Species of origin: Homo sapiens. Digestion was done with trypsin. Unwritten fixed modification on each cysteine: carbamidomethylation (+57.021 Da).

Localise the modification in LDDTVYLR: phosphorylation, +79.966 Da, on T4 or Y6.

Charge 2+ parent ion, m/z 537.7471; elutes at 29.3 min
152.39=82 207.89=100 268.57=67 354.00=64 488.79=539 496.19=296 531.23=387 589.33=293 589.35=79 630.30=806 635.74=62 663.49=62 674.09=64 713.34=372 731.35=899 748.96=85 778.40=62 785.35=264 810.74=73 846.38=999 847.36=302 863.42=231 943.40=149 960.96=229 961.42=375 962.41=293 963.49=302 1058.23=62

The modified residue is Y6: LDDTVY[+79.9663]LR. Ion(s) y(3) at 531.23 and y(4) at 630.30: match for Y6, no match for T4.

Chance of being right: 0.99
Peak annotations:
* 531.23 = y(3)
* 630.30 = y(4)
* 713.34 = y(5)-H2O
* 731.35 = y(5)
* 846.38 = y(6)
* 943.40 = y(7)-H2O